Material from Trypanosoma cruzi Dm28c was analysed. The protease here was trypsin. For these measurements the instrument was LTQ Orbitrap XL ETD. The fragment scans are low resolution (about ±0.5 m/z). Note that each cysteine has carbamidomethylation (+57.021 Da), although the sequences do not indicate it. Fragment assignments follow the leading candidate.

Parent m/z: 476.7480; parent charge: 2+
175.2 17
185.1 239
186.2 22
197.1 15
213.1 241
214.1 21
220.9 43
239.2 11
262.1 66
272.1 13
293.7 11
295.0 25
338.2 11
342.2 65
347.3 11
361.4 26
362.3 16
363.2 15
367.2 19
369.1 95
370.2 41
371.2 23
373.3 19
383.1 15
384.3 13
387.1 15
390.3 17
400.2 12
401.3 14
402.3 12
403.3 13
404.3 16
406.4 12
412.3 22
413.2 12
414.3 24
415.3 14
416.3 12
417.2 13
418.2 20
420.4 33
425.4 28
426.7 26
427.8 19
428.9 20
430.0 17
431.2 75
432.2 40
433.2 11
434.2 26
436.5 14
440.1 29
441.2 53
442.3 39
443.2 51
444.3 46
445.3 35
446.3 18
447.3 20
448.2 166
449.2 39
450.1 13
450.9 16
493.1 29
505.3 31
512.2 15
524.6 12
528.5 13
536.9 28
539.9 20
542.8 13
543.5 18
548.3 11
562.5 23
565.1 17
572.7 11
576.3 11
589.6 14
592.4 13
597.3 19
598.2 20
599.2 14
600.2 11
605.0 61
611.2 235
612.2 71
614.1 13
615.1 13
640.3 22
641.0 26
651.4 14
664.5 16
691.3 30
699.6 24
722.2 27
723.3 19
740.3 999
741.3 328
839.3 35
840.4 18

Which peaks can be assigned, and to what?
262.1 [y(2)]; 448.2 [y(3)]; 611.2 [y(4)]; 740.3 [y(5)]; 839.3 [y(6)]; 213.1 [b(2)]; 342.2 [b(3)]; 505.3 [b(4)]; 691.3 [b(5)]; 431.2 [y(3)-NH3]; 722.2 [y(5)-H2O]; 185.1 [a(2)]; 449.2 [y(3) M+1]; 612.2 [y(4) M+1]; 741.3 [y(5) M+1]; 840.4 [y(6) M+1]

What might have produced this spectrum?
LVEYWSR (99%)